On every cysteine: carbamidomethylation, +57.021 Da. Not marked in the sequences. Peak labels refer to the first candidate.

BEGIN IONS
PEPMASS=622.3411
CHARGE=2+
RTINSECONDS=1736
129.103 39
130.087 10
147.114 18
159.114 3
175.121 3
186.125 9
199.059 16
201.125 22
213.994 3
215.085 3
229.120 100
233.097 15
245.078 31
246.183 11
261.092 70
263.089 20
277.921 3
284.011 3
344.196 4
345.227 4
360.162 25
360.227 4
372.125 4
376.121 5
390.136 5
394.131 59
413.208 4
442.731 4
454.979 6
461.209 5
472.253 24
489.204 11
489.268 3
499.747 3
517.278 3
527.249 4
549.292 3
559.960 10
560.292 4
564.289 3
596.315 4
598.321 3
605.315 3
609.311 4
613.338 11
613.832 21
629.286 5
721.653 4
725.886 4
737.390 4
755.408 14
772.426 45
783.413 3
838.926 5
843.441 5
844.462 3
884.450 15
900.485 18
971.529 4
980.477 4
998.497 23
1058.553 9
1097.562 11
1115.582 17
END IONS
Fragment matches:
- 147.114: y1
- 246.183: y2
- 360.227: y3
- 489.268: y4
- 772.426: y7
- 900.485: y9
- 971.529: y10
- 1058.553: y11
- 1115.582: y12
- 186.125: b2
- 344.196: b4
- 472.253: b6
- 755.408: b9
- 884.450: b10
- 442.731: b10 2+
- 998.497: b11
- 499.747: b11 2+
- 1097.562: b12
- 549.292: b12 2+
- 129.103: y1-H2O
- 130.087: y1-NH3
- 737.390: b9-H2O
- 980.477: b11-H2O
- 613.338: precursor-H2O 2+
- 613.832: precursor-NH3 2+
- 413.208: int. PSVE
- 527.249: int. PSVEN
Possible sequences:
1. KGSAGAPSVENVK, confident
Theoretical neutral mass: 1242.6568 Da
Mass error: +8.7 ppm
Matched intensity: 41%
Bond coverage: 9 of 12
Protein's organism: Homo sapiens
Neutral mass: 1242.668 Da
Order not shown by the fragments: G5-A6, P7-V9

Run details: This one is from Homo sapiens. The experiment used HCD for fragmentation.